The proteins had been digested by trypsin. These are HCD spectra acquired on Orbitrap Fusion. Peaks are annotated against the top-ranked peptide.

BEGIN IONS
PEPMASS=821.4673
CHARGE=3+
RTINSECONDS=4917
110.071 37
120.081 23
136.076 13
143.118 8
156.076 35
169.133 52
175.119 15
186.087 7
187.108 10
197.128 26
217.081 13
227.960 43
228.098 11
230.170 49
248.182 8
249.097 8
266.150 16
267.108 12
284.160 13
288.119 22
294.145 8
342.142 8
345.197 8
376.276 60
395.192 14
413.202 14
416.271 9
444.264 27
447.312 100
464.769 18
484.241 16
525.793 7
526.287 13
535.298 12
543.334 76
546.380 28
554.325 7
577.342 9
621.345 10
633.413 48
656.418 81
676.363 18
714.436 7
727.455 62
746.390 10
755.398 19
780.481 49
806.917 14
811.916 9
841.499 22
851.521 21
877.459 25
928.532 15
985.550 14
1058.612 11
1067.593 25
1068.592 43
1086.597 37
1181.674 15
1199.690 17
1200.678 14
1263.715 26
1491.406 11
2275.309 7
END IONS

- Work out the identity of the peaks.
  y2 447.31; b4 656.42; b3 543.33; b5 727.46; y1 376.28; internal-PV-CO 169.13; y5 780.48; tag ion 230.17; y4 633.41; b9-H2O 1068.59; b9 1086.60; y3 546.38; b2 444.26; internal-PV 197.13; y10 1263.72; y8 1067.59; Imm-F 120.08; b6 841.50; internal-SEA 288.12; y6 851.52; b10 1199.69; internal-PVS-H2O 266.15; internal-PVSEA 484.24; b7 928.53; b10-H2O 1181.67; internal-PVSE 413.20; b8 985.55; internal-SE 217.08; internal-PVS 284.16; internal-VS 187.11; a2 416.27; b1 345.20; internal-AN 186.09

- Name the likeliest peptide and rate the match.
  (tmt)-DVVIANSGTLPVSEAFSVAK(tmt) [secure, 99%]